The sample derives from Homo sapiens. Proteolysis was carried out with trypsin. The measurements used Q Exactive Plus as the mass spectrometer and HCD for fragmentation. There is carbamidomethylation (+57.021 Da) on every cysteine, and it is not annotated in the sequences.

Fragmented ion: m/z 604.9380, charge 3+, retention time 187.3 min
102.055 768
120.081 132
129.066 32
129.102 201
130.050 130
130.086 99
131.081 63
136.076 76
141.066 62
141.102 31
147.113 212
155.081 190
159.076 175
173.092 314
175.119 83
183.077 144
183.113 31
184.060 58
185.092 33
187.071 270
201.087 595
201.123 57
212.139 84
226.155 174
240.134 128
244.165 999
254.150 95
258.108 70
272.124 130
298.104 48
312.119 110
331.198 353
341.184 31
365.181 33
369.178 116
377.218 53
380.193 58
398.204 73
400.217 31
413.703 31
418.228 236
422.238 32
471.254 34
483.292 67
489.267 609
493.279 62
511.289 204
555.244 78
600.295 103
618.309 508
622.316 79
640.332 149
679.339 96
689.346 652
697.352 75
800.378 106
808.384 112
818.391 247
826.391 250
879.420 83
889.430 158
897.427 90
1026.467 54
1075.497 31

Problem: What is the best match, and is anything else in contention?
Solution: ASLGS(+79.97)LEGEAEAEASSPK, probability 0.95

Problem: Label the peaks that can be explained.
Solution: y(2) (244.165); E immonium (102.055); y(7) (689.346); y(5) (489.267); int(EA) (201.087); y(6) (618.309); y(3) (331.198); int(EA-28) (173.092); int(EG) (187.071); b(9)-98 (826.391); y(8) (818.391); y(4) (418.228); y(1) (147.113); b(6)-98 (511.289); y(1)-18 (129.102); b(2) (159.076); y(2)-18 (226.155); y(9) (889.430); b(7)-98 (640.332); int(EA-18) (183.077); int(AEA) (272.124); y(8)-18 (800.378); y(6)-18 (600.295); y(1)-17 (130.086); b(3)-18 (254.150); b(10)-98 (897.427); b(8)-98 (697.352); b(5)-98 (398.204); int(GEA) (258.108); a(2) (131.081); b(2)-18 (141.066); int(SL) (201.123); b(11)-98 (1026.467); y(5)-18 (471.254); int(SP) (185.092); y(4)-18 (400.217); y(11) (1075.497); int(SL-18) (183.113)

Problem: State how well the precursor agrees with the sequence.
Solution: The calculated m/z equals 604.9348; accordingly, the error equals +5.3 ppm.

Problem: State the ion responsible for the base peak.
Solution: At m/z 244.165 the ion is y(2), which denotes the last 2 residues (PK), charge 1+.

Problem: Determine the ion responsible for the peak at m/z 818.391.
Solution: m/z 818.391 corresponds to y(8), i.e. the last 8 residues (EAEASSPK), charge 1+.